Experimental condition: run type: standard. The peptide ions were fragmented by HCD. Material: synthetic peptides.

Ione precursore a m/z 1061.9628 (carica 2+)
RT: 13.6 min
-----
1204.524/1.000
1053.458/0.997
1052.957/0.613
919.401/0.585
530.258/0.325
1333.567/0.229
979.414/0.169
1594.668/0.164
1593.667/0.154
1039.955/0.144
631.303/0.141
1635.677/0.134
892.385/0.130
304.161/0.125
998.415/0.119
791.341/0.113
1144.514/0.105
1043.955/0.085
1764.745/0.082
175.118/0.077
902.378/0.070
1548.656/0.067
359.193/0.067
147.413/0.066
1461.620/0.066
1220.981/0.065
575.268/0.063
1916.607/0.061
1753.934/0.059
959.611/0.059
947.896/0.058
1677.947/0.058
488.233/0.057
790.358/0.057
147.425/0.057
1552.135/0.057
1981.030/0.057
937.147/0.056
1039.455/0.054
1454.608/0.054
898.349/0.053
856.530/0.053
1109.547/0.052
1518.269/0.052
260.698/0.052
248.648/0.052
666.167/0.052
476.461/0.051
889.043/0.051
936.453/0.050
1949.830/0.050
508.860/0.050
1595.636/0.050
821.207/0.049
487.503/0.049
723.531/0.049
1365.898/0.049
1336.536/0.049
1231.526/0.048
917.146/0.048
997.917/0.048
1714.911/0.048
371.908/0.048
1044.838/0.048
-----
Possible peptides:
  KTEESSQEPQSTC[Carbamidomethyl]TPEER - 99%
PTMs: carbamidomethylation on C13 | Theoretical neutral mass: 2121.9121 Da | Mass error: -0.5 ppm | Share of listed intensity explained: 72% | Cleavages seen: 14 of 17 | Precursor neutral mass: 2121.911 Da
Fragment matches: y10 = 1204.524 | prec-NH3++ = 1053.458 | prec-H2O++ = 1052.957 | b8 = 919.401 | y4 = 530.258 | y11 = 1333.567 | y8 = 979.414 | b14 isotope = 1594.668 | b14 = 1593.667 | y5 = 631.303 | y14 = 1635.677 | y7 = 892.385 | y2 = 304.161 | y6 = 791.341 | b10 = 1144.514 | y15 = 1764.745 | y1 = 175.118 | b8-NH3 = 902.378 | y13 = 1548.656 | b3 = 359.193 | y12 = 1461.620 | b5 = 575.268 | b4 = 488.233 | b7 = 790.358 | b11 = 1231.526 | y17++ = 997.917